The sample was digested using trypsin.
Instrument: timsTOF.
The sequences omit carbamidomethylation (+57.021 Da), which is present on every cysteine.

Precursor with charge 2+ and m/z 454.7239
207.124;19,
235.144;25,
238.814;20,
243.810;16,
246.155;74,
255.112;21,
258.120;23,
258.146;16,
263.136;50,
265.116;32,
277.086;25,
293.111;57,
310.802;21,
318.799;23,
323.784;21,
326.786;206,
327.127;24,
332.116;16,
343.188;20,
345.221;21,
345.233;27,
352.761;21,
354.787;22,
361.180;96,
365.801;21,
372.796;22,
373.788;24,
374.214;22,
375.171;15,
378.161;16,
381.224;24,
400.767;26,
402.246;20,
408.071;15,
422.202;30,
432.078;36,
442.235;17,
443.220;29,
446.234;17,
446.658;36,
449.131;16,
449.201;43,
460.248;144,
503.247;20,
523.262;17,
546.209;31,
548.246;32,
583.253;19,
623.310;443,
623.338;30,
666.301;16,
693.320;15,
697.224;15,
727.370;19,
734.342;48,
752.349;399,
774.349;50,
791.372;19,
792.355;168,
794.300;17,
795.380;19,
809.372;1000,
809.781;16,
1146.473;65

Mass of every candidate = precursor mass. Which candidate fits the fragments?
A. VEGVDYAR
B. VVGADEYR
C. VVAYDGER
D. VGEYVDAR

D fits best. The number of matched b and y ions is 4 for A, 3 for B, 3 for C and 7 for D.

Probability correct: 0.99
Fragment ions:
809.372: y7
623.310: y5
752.349: y6
792.355: y7-NH3
460.248: y4
361.180: y3
246.155: y2
293.111: int. EY
263.136: int. YV
449.201: b4
265.116: int. EY-CO
443.220: y4-NH3
235.144: int. YV-CO
791.372: y7-H2O
442.235: y4-H2O
378.161: int. YVD
258.146: a3